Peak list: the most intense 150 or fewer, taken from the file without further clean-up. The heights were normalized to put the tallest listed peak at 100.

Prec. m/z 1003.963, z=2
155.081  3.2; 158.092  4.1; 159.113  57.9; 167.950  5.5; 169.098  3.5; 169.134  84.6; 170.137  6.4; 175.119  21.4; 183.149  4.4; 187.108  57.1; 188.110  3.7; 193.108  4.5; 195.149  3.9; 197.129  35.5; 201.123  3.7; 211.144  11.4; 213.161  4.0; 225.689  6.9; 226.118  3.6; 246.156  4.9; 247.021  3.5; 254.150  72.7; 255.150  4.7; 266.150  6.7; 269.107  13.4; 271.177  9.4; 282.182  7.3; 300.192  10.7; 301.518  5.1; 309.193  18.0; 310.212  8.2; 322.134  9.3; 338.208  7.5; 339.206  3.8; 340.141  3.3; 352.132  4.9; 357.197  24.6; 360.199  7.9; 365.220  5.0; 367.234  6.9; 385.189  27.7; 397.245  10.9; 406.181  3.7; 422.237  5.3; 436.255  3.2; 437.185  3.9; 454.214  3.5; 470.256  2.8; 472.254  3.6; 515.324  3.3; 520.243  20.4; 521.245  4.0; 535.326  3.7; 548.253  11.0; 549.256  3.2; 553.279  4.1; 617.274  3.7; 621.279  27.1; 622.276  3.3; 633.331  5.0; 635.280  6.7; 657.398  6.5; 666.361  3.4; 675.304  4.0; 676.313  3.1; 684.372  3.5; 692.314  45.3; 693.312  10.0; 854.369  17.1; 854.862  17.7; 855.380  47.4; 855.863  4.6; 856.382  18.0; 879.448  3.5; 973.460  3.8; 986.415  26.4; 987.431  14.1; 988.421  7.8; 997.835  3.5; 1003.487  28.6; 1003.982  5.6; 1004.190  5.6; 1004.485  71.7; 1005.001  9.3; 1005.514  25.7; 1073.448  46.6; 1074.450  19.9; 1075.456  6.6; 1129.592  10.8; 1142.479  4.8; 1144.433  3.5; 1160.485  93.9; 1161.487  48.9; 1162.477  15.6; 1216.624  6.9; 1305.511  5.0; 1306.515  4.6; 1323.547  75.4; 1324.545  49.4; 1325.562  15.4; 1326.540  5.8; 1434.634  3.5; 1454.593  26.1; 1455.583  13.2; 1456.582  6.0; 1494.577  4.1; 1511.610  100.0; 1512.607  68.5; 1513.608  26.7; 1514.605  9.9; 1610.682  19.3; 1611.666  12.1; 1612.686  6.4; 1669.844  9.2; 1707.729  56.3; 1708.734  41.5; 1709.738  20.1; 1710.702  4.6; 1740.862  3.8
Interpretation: SVLPVGMYSSMYATC(+57.02)NAR (confidence 0.99)
PTMs: carbamidomethylation on C15
Monoisotopic mass: 2005.9060 Da
Bonds covered: 15 of 17
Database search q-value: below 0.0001
Protein match: Flavin-dependent thymidylate synthase (thyX, A0ABY6IF17)
Residues: 174-191
Species: Streptomyces peucetius
Observed mass: 2005.911 Da
Identified fragments: 1511.610 is y13, 1160.485 is y10, 169.134 is internal-PV-CO, 1323.547 is y11, 254.150 is internal-PVG, 1512.607 is y13 iso1, 159.113 is a2, 187.108 is b2, 1707.729 is y15, 1324.545 is y11 iso1, 1161.487 is y10 iso1, 855.380 is y7, 1073.448 is y9, 692.314 is y6, 1708.734 is y15 iso1, 197.129 is internal-PV, 385.189 is internal-PVGM, 621.279 is y5, 1513.608 is y13 iso2, 986.415 is y8, 1454.593 is y12, 175.119 is y1, 1709.738 is y15 iso2, 1074.450 is y9 iso1, 1610.682 is y14, 856.382 is y7 iso1, 854.369 is y15²⁺, 211.144 is internal-LP, 548.253 is internal-PVGMY, 397.245 is b4, 300.192 is b3, 693.312 is y6 iso1, 1514.605 is y13 iso3, 310.212 is internal-VLP, 360.199 is y3, 282.182 is b3-H2O, 367.234 is internal-LPVG, 1075.456 is y9 iso2, 170.137 is internal-PV-CO iso1, 352.132 is internal-GMY, 246.156 is y2, 1142.479 is y10-H2O, 255.150 is internal-PVG iso1, 183.149 is internal-LP-CO, 158.092 is y1-NH3, 1494.577 is y13-NH3, 213.161 is internal-VL, 535.326 is b6-H2O, 188.110 is b2 iso1, 684.372 is b7, 169.098 is b2-H2O, 666.361 is b7-H2O, 549.256 is internal-PVGMY iso1

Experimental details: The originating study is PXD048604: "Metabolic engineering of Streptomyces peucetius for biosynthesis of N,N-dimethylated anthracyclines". Taxonomy: Streptomyces peucetius subsp. caesius. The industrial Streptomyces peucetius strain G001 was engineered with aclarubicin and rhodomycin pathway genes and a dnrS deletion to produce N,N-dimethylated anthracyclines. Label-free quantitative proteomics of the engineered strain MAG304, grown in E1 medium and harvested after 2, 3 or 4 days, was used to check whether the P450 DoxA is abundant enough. Proteins were digested with trypsin. Measured on Q Exactive HF (HCD).